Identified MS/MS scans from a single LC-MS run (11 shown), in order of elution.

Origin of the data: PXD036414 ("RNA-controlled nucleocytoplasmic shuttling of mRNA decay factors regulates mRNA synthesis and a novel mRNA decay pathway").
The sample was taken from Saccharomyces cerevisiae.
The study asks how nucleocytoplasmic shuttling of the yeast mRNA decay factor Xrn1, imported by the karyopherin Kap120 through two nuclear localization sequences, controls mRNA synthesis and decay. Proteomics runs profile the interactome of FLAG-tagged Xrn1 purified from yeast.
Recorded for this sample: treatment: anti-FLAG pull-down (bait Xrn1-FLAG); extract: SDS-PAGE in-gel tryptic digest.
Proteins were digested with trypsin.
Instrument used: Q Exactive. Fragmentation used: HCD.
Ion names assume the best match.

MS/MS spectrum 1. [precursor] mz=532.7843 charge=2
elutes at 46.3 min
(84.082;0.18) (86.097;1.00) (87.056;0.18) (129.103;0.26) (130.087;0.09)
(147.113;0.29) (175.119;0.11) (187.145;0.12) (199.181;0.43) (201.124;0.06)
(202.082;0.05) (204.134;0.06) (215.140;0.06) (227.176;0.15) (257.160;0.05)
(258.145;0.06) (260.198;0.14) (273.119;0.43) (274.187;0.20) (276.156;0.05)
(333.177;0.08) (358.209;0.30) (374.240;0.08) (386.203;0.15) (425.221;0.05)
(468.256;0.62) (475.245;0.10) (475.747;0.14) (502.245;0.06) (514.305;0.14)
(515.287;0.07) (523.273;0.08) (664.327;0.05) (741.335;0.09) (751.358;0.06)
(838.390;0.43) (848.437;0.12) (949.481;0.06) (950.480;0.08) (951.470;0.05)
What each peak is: y1 +K = 147.113 | y6 = 664.327 | y7 +S = 751.358 | y8 +S = 838.390 | y9 +L = 951.470 | b2 +LL = 227.176 | y1-H2O = 129.103 | y1-NH3 = 130.087 | a2 = 199.181 | immonium K-NH3 = 84.082 | immonium L/I = 86.097 | immonium N = 87.056
Candidates, best first:
  LLSSTSNNTK | firm

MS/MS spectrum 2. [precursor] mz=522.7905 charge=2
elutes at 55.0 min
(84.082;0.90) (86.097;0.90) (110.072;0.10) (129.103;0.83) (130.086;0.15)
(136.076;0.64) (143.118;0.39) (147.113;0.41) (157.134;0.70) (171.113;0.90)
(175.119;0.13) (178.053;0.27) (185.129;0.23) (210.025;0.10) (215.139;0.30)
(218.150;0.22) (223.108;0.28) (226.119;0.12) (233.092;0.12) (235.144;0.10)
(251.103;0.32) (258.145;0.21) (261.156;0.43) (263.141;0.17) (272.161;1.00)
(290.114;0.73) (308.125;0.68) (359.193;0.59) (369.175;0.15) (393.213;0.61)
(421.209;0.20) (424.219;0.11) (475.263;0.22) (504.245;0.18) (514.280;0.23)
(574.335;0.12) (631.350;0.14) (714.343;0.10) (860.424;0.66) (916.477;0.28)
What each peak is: y1 +K = 147.113 | y2 +A = 218.150 | y8 = 916.477 | b6 = 714.343 | y1-H2O = 129.103 | y1-NH3 = 130.086 | y7-NH3²⁺ = 393.213 | b2-NH3 = 226.119 | precursor-NH3²⁺ = 514.280 | immonium K-NH3 = 84.082 | immonium L/I = 86.097
Candidates, best first:
  KNEDNLLAK | firm

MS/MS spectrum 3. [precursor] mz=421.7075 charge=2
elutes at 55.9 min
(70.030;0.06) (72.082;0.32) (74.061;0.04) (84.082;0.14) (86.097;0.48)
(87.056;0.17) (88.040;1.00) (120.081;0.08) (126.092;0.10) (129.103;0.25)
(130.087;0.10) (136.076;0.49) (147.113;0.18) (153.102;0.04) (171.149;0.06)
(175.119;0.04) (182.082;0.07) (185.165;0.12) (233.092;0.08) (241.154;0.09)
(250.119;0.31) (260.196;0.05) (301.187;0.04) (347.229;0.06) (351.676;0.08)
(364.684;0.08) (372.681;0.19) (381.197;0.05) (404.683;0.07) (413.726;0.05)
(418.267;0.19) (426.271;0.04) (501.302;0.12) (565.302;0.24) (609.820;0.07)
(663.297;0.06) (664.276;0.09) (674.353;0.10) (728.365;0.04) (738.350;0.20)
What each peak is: y1 +K = 147.113 | y2 +L = 260.196 | y3 +S = 347.229 | y4 +A = 418.267 | y5 +M(+15.99) = 565.302 | y6 +Y = 728.365 | y6²⁺ = 364.684 | y1-H2O = 129.103 | y1-NH3 = 130.087 | y5-CH4SO = 501.302 | a1 = 87.056 | a2 = 250.119 | immonium K-NH3 = 84.082 | immonium L/I = 86.097 | immonium Y = 136.076
Candidates, best first:
  NYM(+15.99)ASLK | firm

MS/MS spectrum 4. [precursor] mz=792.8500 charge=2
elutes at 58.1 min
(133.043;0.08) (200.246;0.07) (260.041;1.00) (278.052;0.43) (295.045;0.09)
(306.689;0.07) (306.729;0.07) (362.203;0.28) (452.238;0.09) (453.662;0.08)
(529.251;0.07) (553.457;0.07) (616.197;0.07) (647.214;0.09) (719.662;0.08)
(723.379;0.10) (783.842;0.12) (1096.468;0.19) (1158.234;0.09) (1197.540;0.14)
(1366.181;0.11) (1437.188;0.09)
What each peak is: y3 +SQK = 362.203 | y6 +M(+15.99)TI = 723.379 | y9 +DEE = 1096.468 | y10 +T = 1197.540 | precursor-H2O²⁺ = 783.842 | immonium C(cam) = 133.043
Candidates, best first:
  VGAC(+57.02)TDEEM(+15.99)TISQK | good

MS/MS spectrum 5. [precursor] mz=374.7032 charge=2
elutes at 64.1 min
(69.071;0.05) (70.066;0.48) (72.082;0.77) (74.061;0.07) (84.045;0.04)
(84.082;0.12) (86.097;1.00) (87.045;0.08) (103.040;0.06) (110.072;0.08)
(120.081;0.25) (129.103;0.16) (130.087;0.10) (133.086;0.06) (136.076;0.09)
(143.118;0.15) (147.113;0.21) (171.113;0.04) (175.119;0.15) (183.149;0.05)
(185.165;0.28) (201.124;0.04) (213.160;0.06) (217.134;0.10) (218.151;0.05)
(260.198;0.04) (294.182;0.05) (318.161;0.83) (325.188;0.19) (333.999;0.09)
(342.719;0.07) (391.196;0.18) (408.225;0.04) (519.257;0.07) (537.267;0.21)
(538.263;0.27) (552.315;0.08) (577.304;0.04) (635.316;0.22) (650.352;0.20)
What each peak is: y1 +R = 175.119 | y3 +SE = 391.196 | immonium T = 74.061 | immonium E-H2O = 84.045 | immonium K-NH3 = 84.082
Candidates, best first:
  KAGTSER | good

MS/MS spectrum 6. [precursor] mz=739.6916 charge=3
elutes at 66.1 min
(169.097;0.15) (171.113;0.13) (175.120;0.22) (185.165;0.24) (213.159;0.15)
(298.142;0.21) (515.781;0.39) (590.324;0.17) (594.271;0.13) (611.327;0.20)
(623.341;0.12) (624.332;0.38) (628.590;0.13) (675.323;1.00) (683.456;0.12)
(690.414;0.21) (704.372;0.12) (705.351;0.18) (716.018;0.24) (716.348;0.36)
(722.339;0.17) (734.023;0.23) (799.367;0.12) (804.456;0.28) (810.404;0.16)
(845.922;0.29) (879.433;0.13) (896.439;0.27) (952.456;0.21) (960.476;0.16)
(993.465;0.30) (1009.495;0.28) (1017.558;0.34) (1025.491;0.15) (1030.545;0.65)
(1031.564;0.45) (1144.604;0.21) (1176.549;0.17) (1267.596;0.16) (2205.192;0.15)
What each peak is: y1 +R = 175.120 | y6 = 690.414 | y7 +N = 804.456 | y9 +PE = 1030.545 | y9²⁺ = 515.781 | y10 +N = 1144.604 | y15²⁺ = 845.922 | y16²⁺ +T = 896.439 | y17²⁺ +Q = 960.476 | y19³⁺ +PE = 716.018 | b2 +AP = 169.097 | b3 +E = 298.142 | b11²⁺ = 594.271 | precursor-NH3³⁺ = 734.023 | y19³⁺ iso1 = 716.348
Candidates, best first:
  APEQTSDESKNPENSTLLTR | good

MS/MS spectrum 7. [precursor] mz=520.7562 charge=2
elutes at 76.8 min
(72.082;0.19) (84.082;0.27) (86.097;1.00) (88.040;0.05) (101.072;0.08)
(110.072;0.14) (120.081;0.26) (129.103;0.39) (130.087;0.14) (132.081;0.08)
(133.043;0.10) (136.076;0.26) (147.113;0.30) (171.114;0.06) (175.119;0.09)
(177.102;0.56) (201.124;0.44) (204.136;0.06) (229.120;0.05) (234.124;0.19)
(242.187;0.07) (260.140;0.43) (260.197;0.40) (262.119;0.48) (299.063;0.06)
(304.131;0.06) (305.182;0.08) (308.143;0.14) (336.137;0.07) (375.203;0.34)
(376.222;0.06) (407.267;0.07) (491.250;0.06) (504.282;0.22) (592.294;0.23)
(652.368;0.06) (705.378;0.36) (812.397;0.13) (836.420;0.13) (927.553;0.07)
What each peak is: y1 +K = 147.113 | y6 = 652.368 | y7 +C(+57.02) = 812.397 | b2 +DI = 229.120 | y1-H2O = 129.103 | y1-NH3 = 130.087 | a1 = 88.040 | a2 = 201.124 | immonium V = 72.082 | immonium K-NH3 = 84.082 | immonium L/I = 86.097 | immonium F = 120.081 | immonium C(cam) = 133.043
Candidates, best first:
  DIC(+57.02)SFAVTK | good

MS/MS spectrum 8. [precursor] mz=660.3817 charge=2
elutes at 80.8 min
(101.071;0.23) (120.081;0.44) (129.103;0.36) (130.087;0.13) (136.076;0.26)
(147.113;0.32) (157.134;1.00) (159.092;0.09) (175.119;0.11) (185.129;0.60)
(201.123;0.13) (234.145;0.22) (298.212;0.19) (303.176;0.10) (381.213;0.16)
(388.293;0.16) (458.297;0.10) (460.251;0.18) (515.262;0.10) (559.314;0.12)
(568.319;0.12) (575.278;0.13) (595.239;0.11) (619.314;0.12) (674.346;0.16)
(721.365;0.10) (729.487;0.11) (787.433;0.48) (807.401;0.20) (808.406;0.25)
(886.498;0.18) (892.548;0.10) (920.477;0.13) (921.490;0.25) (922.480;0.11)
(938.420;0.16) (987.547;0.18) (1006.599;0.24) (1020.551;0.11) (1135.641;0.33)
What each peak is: y1 +K = 147.113 | y3 +LK = 388.293 | y6 +ELV = 729.487 | y7 +Y = 892.548 | y8 +N = 1006.599 | y9 +E = 1135.641 | y9²⁺ = 568.319 | b2 +AI = 185.129 | y1-H2O = 129.103 | y1-NH3 = 130.087 | y9-H2O²⁺ = 559.314 | a2 = 157.134 | immonium Y = 136.076
Candidates, best first:
  AIENYELVLKK | firm

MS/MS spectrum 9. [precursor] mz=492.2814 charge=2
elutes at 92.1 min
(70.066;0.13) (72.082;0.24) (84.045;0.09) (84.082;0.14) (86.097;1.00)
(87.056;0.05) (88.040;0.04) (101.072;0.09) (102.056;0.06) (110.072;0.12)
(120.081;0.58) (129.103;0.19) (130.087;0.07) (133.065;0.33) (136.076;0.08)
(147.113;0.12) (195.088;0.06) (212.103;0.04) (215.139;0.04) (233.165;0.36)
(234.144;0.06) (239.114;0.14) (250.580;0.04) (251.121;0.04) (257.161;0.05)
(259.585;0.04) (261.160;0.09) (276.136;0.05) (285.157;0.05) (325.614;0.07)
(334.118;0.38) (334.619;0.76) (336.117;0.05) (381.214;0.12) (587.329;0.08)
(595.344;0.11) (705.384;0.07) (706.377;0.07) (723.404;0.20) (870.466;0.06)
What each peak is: y1 +K = 147.113 | y2 +S = 234.144 | y3 +F = 381.214 | y5 +TI = 595.344 | y6 +Q = 723.404 | y7 +F = 870.466 | b2 +LF = 261.160 | y1-H2O = 129.103 | y1-NH3 = 130.087 | y6-NH3 = 706.377 | a2 = 233.165 | int(TI) = 215.139 | int(FQ) = 276.136 | immonium Q-NH3 = 84.045 | immonium K-NH3 = 84.082 | immonium L/I = 86.097 | immonium Q = 101.072 | immonium F = 120.081
Candidates, best first:
  LFQTIFSK | firm

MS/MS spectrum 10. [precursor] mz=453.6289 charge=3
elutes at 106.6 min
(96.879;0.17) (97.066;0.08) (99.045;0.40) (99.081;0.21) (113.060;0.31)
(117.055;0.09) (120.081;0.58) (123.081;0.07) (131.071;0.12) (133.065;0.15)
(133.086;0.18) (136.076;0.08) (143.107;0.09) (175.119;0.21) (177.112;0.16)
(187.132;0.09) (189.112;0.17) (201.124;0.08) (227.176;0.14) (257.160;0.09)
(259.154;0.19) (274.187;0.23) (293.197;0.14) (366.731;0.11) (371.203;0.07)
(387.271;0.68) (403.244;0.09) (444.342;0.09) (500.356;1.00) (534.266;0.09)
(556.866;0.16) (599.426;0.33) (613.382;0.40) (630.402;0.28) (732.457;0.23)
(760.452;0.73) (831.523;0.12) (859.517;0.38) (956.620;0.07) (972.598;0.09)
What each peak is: y1 +R = 175.119 | y2 +V = 274.187 | y3 +L = 387.271 | y4 +I = 500.356 | y5 +V = 599.426 | y8 +PLF = 956.620 | y9²⁺ +R = 556.866 | y10²⁺ +F = 630.402 | b3 +VFR = 403.244 | b5 +PL = 613.382 | b6 +F = 760.452 | b7 +V = 859.517 | b8 +I = 972.598 | y2-NH3 = 257.160 | a6 = 732.457 | a7 = 831.523 | int(IL) = 227.176 | immonium F = 120.081
Candidates, best first:
  VFRPLFVILVR | firm

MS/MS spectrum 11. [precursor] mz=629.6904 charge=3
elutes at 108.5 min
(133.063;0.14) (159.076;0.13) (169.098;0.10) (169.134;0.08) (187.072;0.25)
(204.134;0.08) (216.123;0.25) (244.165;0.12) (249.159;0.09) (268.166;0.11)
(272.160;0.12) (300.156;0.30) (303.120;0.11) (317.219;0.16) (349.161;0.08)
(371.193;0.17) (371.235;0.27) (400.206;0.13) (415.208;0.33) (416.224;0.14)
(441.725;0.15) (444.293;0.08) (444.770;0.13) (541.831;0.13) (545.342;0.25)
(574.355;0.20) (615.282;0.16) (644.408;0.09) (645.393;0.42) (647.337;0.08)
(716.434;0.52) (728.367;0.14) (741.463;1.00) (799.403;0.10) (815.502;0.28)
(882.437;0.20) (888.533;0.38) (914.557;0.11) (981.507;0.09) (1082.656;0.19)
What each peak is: y2 +GK = 204.134 | y3 +L = 317.219 | y5²⁺ +AV = 244.165 | y6 +S = 574.355 | y7 +A = 645.393 | y8 +A = 716.434 | y9 +V = 815.502 | y12 +PAV = 1082.656 | y12²⁺ = 541.831 | b2 +DA = 187.072 | b3 +L = 300.156 | b4 +A = 371.193 | b6 +YL = 647.337 | a2 = 159.076 | a3 = 272.160 | int(PA) = 169.098
Candidates, best first:
  DALAYLASPAVVAASAVLGK | firm
Likely interfering peptide: IGPM(+15.99)EAIATVFPVTGLVR, charge 3, m/z 629.69; its peaks: b3 = 268.166 | y4 = 444.293 | y5 = 545.342 | b6 = 615.282 | y6 = 644.408 | b7 = 728.367 | y7 = 741.463 | b8 = 799.403 | y8 = 888.533